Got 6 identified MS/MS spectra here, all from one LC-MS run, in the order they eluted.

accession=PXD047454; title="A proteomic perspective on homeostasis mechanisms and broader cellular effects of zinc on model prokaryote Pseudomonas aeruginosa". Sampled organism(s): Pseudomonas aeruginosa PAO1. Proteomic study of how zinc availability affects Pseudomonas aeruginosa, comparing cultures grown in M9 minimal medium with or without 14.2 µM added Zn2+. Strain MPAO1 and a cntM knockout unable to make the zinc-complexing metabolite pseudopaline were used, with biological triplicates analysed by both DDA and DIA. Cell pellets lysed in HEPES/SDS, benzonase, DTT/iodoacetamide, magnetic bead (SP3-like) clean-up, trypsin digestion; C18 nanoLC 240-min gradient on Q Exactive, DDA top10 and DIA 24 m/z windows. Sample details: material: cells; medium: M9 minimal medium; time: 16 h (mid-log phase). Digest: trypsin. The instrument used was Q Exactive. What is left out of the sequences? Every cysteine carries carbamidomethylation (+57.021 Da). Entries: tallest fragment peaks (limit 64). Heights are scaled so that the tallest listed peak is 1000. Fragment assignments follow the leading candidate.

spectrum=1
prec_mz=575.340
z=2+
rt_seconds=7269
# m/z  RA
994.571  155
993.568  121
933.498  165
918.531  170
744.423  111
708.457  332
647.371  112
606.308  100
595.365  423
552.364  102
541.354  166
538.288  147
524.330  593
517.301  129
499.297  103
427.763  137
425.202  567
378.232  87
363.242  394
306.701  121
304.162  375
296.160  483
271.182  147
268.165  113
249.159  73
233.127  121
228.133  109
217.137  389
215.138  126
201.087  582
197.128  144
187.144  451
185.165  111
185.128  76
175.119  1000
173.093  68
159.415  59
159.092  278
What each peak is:
y1	175.119
y4-NH3	524.330
int AE	201.087
b4	425.202
b3	296.160
y5-NH3	595.365
y6²⁺	363.242
y6-NH3	708.457
y4	541.354
b5	538.288
a2	197.128
y7²⁺	427.763
y5²⁺	306.701
a3	268.165
int IA	185.128
int AE-CO	173.093
First choice: (-17.03)-QIAELAPLRR
Assignment confidence: 99%
Also possible: n/a
Chemical formula: C51H88N16O14

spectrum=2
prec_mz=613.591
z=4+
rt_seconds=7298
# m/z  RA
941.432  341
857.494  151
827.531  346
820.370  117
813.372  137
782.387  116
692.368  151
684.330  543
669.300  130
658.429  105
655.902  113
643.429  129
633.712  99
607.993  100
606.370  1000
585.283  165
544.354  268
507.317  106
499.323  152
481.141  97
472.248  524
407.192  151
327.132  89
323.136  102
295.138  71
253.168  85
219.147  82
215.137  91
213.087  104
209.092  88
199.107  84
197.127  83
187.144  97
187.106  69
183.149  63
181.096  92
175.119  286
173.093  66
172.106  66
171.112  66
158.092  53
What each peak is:
y12²⁺	606.370
b6	684.330
b4	472.248
y8	827.531
b8	941.432
y5	499.323
b7²⁺	407.192
b7	813.372
y13²⁺	655.902
y10²⁺	507.317
int DP	213.087
int PT-H2O	181.096
b2-NH3	253.168
int PT	199.107
int VP	197.127
int SV	187.106
int PT-CO	171.112
First choice: LRSDPDEQLSVPTSVSLKPLAAK
Assignment confidence: 90%
Also possible: n/a
Chemical formula: C107H183N29O36

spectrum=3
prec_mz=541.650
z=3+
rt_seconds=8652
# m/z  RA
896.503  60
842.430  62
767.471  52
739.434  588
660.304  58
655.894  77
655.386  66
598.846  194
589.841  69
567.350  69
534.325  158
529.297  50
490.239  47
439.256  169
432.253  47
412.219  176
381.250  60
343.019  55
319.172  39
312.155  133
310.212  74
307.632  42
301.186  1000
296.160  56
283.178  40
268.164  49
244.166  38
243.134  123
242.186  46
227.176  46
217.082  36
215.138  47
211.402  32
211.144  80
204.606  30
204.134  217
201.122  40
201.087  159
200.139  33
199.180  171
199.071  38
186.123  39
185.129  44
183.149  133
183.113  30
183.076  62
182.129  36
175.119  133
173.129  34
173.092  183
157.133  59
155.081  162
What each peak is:
y3	301.186
y7	739.434
y2	204.134
y11²⁺	598.846
a2	173.092
y4-H2O	412.219
int LI-CO	199.180
int PLVE	439.256
int PG	155.081
b2	201.087
y10²⁺	534.325
int PL-CO	183.149
int IE	243.134
int PL	211.144
y12²⁺ isotope	655.894
int PLV	310.212
y11-H2O²⁺	589.841
y12²⁺	655.386
b2-H2O	183.076
int AL-CO	157.133
b3-H2O	296.160
y5	529.297
int IE-CO	215.138
int LI	227.176
int LK	242.186
int AL	185.129
int SL	201.122
y3-H2O	283.178
y2-H2O	186.123
int ES-H2O	199.071
int ES	217.082
int SL-CO	173.129
int SL-H2O	183.113
First choice: EALIESLKPLVEPGK
Assignment confidence: 99%
Also possible: n/a
Chemical formula: C74H127N17O23

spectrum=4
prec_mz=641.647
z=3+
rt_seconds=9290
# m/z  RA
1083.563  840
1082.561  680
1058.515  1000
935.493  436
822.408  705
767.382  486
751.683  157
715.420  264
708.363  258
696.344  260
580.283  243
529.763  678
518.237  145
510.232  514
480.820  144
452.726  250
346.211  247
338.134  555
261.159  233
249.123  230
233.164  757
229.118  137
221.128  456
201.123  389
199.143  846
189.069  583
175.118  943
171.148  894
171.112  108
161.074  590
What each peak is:
y10	1058.515
y1	175.118
y10²⁺	529.763
a2	161.074
b2	189.069
y7	767.382
y6	696.344
y8²⁺	452.726
y11²⁺	580.283
b5-H2O	518.237
First choice: GMVTFLDTPGHAAFTAMR
Assignment confidence: 90%
Also possible: n/a
Chemical formula: C85H131N23O24S2
Probably co-isolated: VVFINTGFLDR, 2+, precursor 640.85. Ions: b2 199.143, b3 346.211, y6 708.363, y7 822.408, y8 935.493, y9 1082.561

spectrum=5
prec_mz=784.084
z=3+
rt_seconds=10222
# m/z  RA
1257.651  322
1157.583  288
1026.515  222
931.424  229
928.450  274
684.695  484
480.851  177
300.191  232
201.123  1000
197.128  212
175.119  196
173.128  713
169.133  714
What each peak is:
b2	201.123
int VP-CO	169.133
a2	173.128
y9	1157.583
b3	300.191
y7	931.424
int VP	197.128
y1	175.119
First choice: SLVPVADQNGIVLLDHDEFIR
Assignment confidence: 90%
Also possible: n/a
Chemical formula: C105H168N28O33

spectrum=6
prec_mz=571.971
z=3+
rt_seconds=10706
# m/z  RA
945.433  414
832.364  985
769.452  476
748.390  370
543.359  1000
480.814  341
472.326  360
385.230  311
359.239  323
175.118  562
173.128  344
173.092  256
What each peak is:
y5	543.359
b7	832.364
y1	175.118
y7	769.452
b8	945.433
y4	472.326
y3	359.239
y7²⁺	385.230
First choice: VADFHFDLPEALIAR
Assignment confidence: 90%
Also possible: n/a
Chemical formula: C80H120N20O22